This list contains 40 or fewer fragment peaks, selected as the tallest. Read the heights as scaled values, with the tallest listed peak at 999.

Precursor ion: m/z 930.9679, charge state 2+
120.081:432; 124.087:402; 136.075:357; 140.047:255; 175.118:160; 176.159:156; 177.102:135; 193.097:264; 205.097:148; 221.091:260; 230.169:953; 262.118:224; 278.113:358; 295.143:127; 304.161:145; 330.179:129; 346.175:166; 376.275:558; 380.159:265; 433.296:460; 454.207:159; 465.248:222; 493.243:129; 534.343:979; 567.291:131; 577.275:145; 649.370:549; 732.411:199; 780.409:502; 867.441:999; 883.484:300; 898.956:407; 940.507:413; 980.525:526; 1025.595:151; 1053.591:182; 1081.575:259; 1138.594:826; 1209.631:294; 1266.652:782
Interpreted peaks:
* 376.28 = y1
* 433.30 = y2
* 534.34 = y3
* 649.37 = y4
* 780.41 = y5
* 867.44 = y6
* 980.53 = y7
* 1081.58 = y8
* 1138.59 = y9
* 1209.63 = y10
* 1266.65 = y11
* 221.09 = b2
* 278.11 = b3
* 577.28 = b6-H2O
* 193.10 = a2
* 177.10 = int. GF-CO
* 205.10 = int. GF
* 262.12 = int. GFG
* 120.08 = immonium F
* 136.08 = immonium Y
* 230.17 = intact tag
Peptide matches:
* GYGFGLGAGTLSMDTGK[TMT6plex] - secure
Chemical formula: C79[13C]4H130N19[15N]O26S
Share of listed intensity explained: 71%
Residues whose order the peaks leave open: G1-Y2, F4-L6

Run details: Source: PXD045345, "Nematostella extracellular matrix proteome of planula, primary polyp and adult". Sample species: Nematostella vectensis. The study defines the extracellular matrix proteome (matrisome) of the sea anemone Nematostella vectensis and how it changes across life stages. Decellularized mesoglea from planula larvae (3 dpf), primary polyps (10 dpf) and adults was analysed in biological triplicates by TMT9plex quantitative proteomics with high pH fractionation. Recorded for this sample: material: decellularized mesoglea (extracellular matrix). The proteins were cleaved with trypsin. For these measurements the instrument was Q Exactive.